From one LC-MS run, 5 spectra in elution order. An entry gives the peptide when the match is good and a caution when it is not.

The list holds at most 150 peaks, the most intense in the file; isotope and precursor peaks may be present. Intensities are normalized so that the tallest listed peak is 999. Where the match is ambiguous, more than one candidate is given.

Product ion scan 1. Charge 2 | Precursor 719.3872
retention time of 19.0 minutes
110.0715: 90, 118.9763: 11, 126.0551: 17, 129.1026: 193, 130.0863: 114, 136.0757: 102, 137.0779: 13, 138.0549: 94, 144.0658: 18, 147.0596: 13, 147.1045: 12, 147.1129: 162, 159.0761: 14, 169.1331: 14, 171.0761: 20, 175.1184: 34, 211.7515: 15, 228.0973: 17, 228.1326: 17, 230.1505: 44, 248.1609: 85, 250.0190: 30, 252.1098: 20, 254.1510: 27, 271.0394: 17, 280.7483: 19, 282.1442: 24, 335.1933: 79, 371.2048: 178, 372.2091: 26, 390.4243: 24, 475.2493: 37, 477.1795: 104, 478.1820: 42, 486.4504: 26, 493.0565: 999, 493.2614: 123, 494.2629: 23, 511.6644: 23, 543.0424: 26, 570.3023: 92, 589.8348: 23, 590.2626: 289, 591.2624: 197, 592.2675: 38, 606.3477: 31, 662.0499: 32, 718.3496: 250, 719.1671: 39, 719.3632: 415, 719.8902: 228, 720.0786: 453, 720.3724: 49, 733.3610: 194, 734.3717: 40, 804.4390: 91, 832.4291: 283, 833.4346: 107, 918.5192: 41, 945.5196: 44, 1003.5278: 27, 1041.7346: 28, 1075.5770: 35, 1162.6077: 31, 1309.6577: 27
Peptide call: RVN[Deamidated]QAYVIGTSTK, 0.98
PTMs: deamidation on N3; Chemical formula: C62H104N18O21; Monoisotopic mass: 1436.7623 Da; Precursor mass error: -1.7 ppm; Intensity explained: 34%; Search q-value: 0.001; Measured neutral mass: 1436.760 Da; Order taken from the database: R1-N3, Q4-A5, G9-T10
Interpreted peaks:
  129.1026 y1-H2O
  130.0863 y1-NH3
  136.0757 immonium Y
  137.0779 immonium Y 13C
  147.1129 y1
  230.1505 y2-H2O
  248.1609 y2
  335.1933 y3
  371.2048 b3
  372.2091 b3 13C
  475.2493 y5-H2O
  493.2614 y5
  494.2629 y5 13C
  570.3023 b5
  606.3477 y6
  733.3610 b6
  804.4390 a7
  832.4291 b7
  833.4346 b7 13C
  945.5196 b8

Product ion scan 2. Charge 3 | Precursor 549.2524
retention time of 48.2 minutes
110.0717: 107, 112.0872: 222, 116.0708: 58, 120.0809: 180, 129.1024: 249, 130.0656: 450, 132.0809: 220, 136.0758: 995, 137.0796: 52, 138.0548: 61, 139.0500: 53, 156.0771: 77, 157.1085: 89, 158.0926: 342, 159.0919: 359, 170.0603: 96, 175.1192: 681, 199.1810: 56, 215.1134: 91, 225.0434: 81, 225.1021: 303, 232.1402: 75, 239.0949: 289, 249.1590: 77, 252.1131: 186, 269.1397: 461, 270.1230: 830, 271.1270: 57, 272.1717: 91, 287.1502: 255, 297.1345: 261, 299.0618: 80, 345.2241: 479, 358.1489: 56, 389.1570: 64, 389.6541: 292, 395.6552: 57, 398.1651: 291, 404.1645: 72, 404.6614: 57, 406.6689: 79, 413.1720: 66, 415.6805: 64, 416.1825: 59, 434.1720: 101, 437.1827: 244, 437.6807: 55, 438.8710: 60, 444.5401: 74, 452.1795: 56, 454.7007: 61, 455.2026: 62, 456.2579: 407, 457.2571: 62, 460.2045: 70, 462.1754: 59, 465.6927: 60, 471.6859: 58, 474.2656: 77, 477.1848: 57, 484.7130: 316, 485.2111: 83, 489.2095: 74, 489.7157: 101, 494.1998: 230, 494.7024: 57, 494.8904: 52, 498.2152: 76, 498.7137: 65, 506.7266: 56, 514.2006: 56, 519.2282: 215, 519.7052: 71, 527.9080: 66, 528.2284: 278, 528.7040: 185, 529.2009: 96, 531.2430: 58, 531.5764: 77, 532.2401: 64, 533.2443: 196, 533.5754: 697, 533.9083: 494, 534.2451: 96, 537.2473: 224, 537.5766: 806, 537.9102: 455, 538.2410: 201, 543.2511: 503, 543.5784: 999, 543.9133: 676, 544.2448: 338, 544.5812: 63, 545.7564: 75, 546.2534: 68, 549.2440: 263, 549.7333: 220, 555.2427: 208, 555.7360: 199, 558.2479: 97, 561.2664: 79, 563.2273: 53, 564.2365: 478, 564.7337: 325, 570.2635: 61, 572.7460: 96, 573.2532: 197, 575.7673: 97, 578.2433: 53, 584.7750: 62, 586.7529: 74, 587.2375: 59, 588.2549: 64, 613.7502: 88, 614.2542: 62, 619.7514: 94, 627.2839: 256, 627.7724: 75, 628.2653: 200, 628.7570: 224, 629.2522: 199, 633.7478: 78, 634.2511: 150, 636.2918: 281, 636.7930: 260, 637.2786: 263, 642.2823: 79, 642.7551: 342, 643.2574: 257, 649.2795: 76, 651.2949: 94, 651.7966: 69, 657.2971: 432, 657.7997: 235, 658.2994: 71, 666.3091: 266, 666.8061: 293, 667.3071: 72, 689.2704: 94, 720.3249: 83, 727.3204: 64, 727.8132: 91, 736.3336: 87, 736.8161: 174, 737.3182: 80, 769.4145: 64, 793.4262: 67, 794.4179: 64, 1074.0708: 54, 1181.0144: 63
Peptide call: no confident match
Measured neutral mass: 1644.735 Da

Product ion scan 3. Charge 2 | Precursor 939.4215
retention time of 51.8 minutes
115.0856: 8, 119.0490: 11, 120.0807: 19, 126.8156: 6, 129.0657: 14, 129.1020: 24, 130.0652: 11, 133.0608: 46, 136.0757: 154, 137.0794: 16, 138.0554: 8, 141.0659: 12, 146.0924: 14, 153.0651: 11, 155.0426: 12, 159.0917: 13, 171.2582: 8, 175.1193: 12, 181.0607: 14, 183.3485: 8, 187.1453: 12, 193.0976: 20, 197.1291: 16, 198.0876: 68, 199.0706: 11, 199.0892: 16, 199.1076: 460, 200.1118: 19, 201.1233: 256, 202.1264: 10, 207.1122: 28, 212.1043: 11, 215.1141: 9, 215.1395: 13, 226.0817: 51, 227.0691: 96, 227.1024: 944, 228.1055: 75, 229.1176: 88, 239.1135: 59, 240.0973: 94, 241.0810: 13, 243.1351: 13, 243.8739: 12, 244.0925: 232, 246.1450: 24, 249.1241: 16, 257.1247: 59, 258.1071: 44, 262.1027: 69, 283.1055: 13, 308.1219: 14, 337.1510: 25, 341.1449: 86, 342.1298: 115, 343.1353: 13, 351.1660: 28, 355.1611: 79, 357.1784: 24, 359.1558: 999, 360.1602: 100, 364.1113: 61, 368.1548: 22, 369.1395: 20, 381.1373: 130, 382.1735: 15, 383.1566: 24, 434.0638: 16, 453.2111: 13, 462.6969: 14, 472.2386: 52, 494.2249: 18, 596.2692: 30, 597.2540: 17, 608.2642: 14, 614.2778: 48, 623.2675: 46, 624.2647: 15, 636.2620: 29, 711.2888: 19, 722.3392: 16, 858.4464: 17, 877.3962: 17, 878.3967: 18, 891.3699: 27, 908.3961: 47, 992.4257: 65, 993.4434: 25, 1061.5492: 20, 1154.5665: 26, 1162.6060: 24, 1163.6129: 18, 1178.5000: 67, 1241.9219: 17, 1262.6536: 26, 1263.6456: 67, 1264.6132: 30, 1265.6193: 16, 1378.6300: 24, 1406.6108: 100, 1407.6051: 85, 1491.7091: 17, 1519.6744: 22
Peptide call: DIQQEIQDGEVEIPEN plus a sodium ion in place of a proton (+21.982 Da), site not determined, 0.90
Measured neutral mass: 1876.828 Da
Interpreted peaks:
  133.0608 y1
  201.1233 a2
  202.1264 a2 13C
  229.1176 b2
  244.0925 y2-H2O
  262.1027 y2
  341.1449 y3-H2O
  342.1298 y3-NH3
  343.1353 y3-NH3 13C
  357.1784 b3
  359.1558 y3
  360.1602 y3 13C
  472.2386 y4
  608.2642 a5
  636.2620 b5
  877.3962 b7
  878.3967 b7 13C
  992.4257 b8
  1178.5000 b10
  1406.6108 b12
  1407.6051 b12 13C
  1519.6744 b13

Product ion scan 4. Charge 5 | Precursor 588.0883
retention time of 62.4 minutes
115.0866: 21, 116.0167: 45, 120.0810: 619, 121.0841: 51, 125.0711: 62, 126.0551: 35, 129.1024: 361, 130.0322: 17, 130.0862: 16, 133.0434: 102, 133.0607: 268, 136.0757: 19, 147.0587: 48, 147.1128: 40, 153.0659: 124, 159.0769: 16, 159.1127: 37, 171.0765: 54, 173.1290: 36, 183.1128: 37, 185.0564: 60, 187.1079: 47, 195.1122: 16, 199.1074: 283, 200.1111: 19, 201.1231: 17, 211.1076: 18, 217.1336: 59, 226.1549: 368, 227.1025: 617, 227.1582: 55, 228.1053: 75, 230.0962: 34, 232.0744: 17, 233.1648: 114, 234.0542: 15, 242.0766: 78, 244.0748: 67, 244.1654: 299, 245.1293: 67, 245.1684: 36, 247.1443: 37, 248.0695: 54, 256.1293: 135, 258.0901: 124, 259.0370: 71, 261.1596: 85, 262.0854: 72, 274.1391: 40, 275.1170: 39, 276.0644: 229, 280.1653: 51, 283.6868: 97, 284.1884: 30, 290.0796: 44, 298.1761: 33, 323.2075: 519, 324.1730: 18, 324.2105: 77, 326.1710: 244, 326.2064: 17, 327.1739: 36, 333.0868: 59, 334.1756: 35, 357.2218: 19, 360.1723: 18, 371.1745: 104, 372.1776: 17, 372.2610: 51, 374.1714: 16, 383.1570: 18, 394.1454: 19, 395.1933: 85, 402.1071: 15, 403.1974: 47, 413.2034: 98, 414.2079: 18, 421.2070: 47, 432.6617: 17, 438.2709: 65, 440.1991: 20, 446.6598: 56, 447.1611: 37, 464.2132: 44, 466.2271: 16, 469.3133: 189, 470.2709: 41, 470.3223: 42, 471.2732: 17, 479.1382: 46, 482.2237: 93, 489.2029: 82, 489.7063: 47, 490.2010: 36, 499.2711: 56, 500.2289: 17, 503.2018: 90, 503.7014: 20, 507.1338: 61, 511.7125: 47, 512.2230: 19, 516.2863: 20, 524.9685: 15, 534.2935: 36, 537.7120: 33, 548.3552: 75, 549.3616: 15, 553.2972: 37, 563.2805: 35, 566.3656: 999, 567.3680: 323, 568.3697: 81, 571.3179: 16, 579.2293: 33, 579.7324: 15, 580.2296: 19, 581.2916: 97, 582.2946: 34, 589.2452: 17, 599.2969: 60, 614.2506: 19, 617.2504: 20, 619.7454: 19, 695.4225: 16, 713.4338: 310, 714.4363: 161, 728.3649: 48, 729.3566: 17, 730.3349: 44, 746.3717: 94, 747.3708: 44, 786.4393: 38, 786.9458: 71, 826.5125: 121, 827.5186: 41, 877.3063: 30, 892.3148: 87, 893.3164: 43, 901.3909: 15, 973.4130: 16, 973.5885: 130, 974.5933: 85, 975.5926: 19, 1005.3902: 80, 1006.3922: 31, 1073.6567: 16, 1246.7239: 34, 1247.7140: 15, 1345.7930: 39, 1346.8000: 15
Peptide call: DC[Carbamidomethyl]GC[Propionamide]KPC[Carbamidomethyl]IC[Carbamidomethyl]TVPEVSSVFIFPPKPK, 0.90
PTMs: carbamidomethylation on C2, propionamide on C4, carbamidomethylation on C7 and carbamidomethylation on C9; Chemical formula: C130H206N32O37S4; Monoisotopic mass: 2935.4105 Da; Precursor mass error: -1.8 ppm; Intensity explained: 61%; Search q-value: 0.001; Measured neutral mass: 2935.405 Da; Order taken from the database: D1-C2, K5-C7, C9-V11, P12-E13, S15-V17
Interpreted peaks:
  120.0810 immonium F
  121.0841 immonium F 13C
  129.1024 y1-H2O
  130.0862 y1-NH3
  133.0434 immonium C(cam)
  147.1128 y1
  226.1549 y2-H2O
  227.1582 y2-H2O 13C
  244.1654 y2
  245.1684 y2 13C
  248.0695 a2
  256.1293 int(VSS-H2O)
  274.1391 int(VSS)
  276.0644 b2
  280.1653 int(TVP-H2O)
  283.6868 y5 2+
  284.1884 y5 2+ 13C
  298.1761 int(TVP)
  323.2075 int(PPK)
  324.2105 int(PPK) 13C
  326.1710 int(VPE)
  327.1739 int(VPE) 13C
  333.0868 b3
  334.1756 int(SVF)
  357.2218 y6 2+
  360.1723 int(GC[Propionamide]K)
  371.1745 int(PC[Carbamidomethyl]I)
  372.1776 int(PC[Carbamidomethyl]I) 13C
  372.2610 y3
  413.2034 int(PEVS)
  414.2079 int(PEVS) 13C
  421.2070 int(SSVF)
  446.6598 b7 2+
  447.1611 b7 2+ 13C
  469.3133 y4
  479.1382 a4
  499.2711 int(KPC[Carbamidomethyl]I)
  503.2018 b8 2+
  503.7014 b8 2+ 13C
  507.1338 b4
  566.3656 y5
  567.3680 y5 13C
  568.3697 y5 13C2
  713.4338 y6
  714.4363 y6 13C
  786.4393 y14 2+
  786.9458 y14 2+ 13C
  826.5125 y7
  827.5186 y7 13C
  892.3148 b7
  893.3164 b7 13C
  973.4130 b17-H2O 2+
  973.5885 y8
  974.5933 y8 13C
  975.5926 y8 13C2
  1005.3902 b8
  1006.3922 b8 13C
  1246.7239 y11
  1345.7930 y12
  1346.8000 y12 13C

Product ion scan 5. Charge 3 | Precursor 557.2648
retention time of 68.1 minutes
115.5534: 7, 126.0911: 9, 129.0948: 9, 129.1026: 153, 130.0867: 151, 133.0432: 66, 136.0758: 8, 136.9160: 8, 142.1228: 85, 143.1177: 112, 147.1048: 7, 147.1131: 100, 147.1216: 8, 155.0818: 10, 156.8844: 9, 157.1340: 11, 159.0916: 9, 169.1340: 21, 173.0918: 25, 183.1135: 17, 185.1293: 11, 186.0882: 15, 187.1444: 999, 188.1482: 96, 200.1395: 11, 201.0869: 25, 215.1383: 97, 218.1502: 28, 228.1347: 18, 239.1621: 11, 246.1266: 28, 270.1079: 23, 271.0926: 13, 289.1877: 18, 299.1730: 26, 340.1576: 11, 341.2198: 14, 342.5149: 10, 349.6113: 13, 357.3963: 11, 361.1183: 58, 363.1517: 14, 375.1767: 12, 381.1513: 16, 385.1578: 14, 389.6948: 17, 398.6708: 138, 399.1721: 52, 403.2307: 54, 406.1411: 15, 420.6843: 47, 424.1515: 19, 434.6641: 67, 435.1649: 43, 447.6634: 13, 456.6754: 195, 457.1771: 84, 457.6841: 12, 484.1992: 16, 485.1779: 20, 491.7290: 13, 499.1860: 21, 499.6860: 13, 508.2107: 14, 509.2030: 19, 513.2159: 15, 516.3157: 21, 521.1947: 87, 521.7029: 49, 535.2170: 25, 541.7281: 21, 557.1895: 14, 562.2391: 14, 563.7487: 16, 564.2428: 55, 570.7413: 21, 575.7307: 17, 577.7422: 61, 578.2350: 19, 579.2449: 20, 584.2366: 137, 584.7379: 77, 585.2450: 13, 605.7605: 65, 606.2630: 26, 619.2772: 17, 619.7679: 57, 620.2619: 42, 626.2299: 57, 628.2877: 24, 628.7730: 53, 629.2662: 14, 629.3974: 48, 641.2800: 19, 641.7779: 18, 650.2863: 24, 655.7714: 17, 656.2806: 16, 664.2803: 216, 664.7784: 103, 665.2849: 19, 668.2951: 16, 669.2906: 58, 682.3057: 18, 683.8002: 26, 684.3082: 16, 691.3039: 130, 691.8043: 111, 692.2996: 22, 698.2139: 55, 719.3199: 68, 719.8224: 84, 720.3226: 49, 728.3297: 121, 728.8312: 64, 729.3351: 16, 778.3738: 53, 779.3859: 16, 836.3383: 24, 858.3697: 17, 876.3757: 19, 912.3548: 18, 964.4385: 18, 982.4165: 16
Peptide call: TIAEC[Carbamidomethyl]LADELINAAK with a calcium ion in place of two protons (+37.947 Da); the site is not settled, 0.90
Measured neutral mass: 1668.773 Da
Interpreted peaks:
  129.1026 y1-H2O
  130.0867 y1-NH3
  133.0432 immonium C(cam)
  147.1131 y1
  157.1340 int(IA-CO)
  173.0918 int(AE-CO)
  185.1293 int(IA)
  186.0882 int(NA)
  187.1444 a2
  188.1482 a2 13C
  200.1395 y2-H2O
  201.0869 int(AE)
  215.1383 b2
  218.1502 y2
  228.1347 int(IN)
  289.1877 y3
  299.1730 int(INA)
  341.2198 int(LIN)
  361.1183 int(AEC[Carbamidomethyl])
  403.2307 y4
  491.7290 y9 2+
  516.3157 y5
  619.2772 y11-H2O 2+
  619.7679 y11-NH3 2+
  628.2877 y11 2+
  629.3974 y6
  683.8002 y12-H2O 2+
  684.3082 y12-H2O 2+ 13C
  719.3199 y13-H2O 2+
  719.8224 y13-NH3 2+
  720.3226 y13-NH3 2+ 13C
  728.3297 y13 2+
  728.8312 y13 2+ 13C
  729.3351 y13 2+ 13C2
  912.3548 b8
  964.4385 y9-H2O

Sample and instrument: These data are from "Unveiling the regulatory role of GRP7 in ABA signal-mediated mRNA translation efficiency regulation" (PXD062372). Organism of origin: Arabidopsis thaliana. The study examines how abscisic acid signalling regulates mRNA translation efficiency in Arabidopsis through the RNA-binding proteins GRP7 and GRP8. In this proteomics part, FLAG-tagged ribosomal protein eL18 was immunoprecipitated from transgenic seedlings to identify ribosome-associated proteins, with wild-type Col-0 seedlings as the negative control. Experimental condition: material: seedlings, 3 days old; strain: Col-0; genotype: pACTIN2::FLAG-eL18y transgenic; extract: anti-FLAG immunoprecipitate; method: in-gel digest, nanoLC-MS/MS Q Exactive. The enzyme used for digestion was trypsin. Peptide fragmentation: HCD.